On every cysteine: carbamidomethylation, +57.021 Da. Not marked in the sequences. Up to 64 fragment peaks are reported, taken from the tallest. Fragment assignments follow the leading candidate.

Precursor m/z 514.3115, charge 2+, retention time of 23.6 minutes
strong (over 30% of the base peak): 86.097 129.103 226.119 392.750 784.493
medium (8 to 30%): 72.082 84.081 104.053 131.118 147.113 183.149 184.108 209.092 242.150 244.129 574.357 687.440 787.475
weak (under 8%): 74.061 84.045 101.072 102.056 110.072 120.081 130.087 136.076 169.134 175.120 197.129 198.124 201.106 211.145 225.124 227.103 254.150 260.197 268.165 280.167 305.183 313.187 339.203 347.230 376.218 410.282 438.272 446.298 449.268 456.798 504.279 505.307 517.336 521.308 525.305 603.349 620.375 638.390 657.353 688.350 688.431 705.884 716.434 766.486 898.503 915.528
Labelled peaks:
- 72.08: imm. V
- 84.08: imm. K-NH3
- 86.10: imm. L/I
- 129.10: y1-H2O
- 130.09: y1-NH3
- 147.11: y1
- 183.15: int. PL-CO
- 211.15: int. PL
- 226.12: b2-H2O
- 227.10: b2-NH3
- 242.15: int. LGA
- 244.13: b2
- 260.20: y2
- 268.17: int. PLG
- 313.19: a3
- 339.20: int. PLGA
- 347.23: y3
- 392.75: y8++
- 438.27: int. PLGAV
- 446.30: y4
- 456.80: y9++
- 505.31: parent-H2O++
- 517.34: y5
- 525.31: int. PLGAVS
- 574.36: y6
- 687.44: y7
- 766.49: y8-H2O
- 784.49: y8
Putative peptide: DKPLGAVSLK
Confidence: 99%
Calculated monoisotopic mass: 1026.6073 Da
Error: +1.1 ppm
Matched intensity: 76%
Cleavages seen: 9 of 9
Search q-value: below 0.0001
From protein: Maltodextrin-binding protein (malE, A0A6L9JMS6)
Observed mass: 1026.608 Da
Order taken from the database: none

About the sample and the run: The sample under study is from Photorhabdus laumondii. Proteins were subjected to digestion with trypsin. Instrument for these spectra: Q Exactive.